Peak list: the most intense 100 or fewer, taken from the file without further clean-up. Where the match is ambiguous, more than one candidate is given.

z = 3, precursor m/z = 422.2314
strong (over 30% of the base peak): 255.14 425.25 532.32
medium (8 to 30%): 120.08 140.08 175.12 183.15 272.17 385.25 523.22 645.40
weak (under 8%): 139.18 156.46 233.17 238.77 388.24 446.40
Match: KS[Phospho]NLPIFLPR (0.99)
Modifications: phosphorylation on S2
Chemical formula: C56H94N15O16P
Mass error: -1.3 ppm
Explained intensity: 84%
Bonds covered: 6 of 9
Protein match: Melanophilin (MLPH, Q9BV36)
Species: Homo sapiens
Fragment annotation: 175.12 is y_1 +R | 272.17 is y_2 +P | 385.25 is y_3 +L | 532.32 is y_4 +F | 645.40 is y_5 +I | 523.22 is b_4 | 255.14 is y_2-NH3 | 425.25 is b_4-H3PO4 | 120.08 is Imm-F

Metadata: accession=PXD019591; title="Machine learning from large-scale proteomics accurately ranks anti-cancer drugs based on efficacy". Sample from Homo sapiens. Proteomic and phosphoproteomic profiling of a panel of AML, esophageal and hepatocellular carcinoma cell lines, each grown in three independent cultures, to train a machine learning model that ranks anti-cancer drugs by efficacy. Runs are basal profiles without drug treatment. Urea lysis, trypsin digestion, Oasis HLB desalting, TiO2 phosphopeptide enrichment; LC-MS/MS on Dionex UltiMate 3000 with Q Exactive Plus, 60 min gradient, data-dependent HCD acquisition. Sample details: material: cancer cell line. Digestion was done with trypsin. Instrument used: Q Exactive Plus.